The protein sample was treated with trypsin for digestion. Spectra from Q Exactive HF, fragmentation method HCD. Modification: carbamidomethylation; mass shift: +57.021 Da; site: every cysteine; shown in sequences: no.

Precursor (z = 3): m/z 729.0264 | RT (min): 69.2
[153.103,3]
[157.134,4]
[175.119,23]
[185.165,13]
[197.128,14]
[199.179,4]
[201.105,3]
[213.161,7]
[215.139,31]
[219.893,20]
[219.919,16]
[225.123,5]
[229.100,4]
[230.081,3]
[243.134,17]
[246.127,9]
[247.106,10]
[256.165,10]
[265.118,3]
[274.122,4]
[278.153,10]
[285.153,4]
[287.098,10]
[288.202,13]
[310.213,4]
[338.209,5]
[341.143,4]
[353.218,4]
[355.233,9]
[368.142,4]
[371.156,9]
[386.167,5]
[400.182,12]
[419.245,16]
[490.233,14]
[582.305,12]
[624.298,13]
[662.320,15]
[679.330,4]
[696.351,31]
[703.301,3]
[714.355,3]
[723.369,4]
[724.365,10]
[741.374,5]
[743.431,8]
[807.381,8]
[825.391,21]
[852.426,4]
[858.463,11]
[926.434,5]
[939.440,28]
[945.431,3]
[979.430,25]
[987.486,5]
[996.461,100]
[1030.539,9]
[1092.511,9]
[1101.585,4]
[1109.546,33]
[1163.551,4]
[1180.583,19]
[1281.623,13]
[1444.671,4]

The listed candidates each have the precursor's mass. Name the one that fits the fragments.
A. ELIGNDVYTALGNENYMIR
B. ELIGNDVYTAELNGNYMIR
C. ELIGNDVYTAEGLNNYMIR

A, that is, ELIGNDVYTALGNENYMIR.

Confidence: 99%
Explained peaks: 175.12 is y1, 215.14 is a2, 225.12 is b2-H2O, 243.13 is b2, 247.11 is YT-H2O internal, 265.12 is YT internal, 285.15 is IGN internal, 287.10 is GND internal, 288.20 is y2, 338.21 is b3-H2O, 386.17 is GNDV internal, 400.18 is IGND internal, 419.25 is y3, 582.31 is y4, 624.30 is b6-H2O, 679.33 is y5-NH3, 696.35 is y5, 723.37 is b7-H2O, 724.37 is b7-NH3, 741.37 is b7, 807.38 is y6-H2O, 825.39 is y6, 939.44 is y7, 979.43 is y8-NH3, 987.49 is b9-H2O, 996.46 is y8, 1092.51 is y9-NH3, 1109.55 is y9, 1163.55 is y10-NH3, 1180.58 is y10, 1281.62 is y11, 1444.67 is y12